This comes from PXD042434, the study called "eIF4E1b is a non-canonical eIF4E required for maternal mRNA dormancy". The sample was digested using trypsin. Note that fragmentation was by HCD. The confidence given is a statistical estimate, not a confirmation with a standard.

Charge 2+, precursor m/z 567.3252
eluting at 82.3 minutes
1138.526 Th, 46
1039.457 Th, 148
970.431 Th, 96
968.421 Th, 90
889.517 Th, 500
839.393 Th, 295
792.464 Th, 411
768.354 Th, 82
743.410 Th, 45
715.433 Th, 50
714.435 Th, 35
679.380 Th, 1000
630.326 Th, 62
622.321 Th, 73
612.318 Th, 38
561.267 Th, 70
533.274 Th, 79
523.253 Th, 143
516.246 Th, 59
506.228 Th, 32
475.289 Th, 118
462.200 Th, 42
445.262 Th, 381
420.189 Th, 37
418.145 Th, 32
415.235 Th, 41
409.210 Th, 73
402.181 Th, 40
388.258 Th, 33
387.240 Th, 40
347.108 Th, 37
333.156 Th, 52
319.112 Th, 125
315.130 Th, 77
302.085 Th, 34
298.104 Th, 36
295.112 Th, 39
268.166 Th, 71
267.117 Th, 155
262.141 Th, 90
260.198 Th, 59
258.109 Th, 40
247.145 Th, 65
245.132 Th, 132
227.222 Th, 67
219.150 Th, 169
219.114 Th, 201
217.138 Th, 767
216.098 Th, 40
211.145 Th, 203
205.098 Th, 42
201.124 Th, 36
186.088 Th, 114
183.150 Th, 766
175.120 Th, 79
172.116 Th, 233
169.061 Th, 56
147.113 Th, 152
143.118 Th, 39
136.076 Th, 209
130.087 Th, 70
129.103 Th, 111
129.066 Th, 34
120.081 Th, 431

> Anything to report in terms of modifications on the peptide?
No, there is none to report.

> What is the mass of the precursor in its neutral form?
1132.636 Da, from (m/z − 1.00728) × 2.

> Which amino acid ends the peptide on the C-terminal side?
Lysine (K).

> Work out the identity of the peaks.
679.380: y6
217.138: a2
183.150: int(LP-CO)
889.517: y8
120.081: imm F
792.464: y7
445.262: y8^2+
211.145: int(LP)
147.113: y1
245.132: b2
475.289: y4
129.103: y1-H2O
268.166: int(PIG)
130.087: y1-NH3
630.326: int(PIGFSQ)
260.198: y2
205.098: int(GF)
415.235: int(PIGF)
216.098: int(SQ)
420.189: int(GFSQ)
388.258: y3

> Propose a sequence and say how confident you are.
MLPIGFSQLK
P(correct): 0.99
Alternative assignments: none

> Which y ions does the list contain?
y1, y2, y3, y4, y6, y7 and y8.

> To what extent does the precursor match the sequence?
The error is +3.9 ppm relative to the theoretical m/z of 567.3230.

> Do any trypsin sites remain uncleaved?
Zero missed sites.

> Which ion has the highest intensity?
That's y6 at m/z 679.380, in other words the last 6 residues (GFSQLK), charge 1+.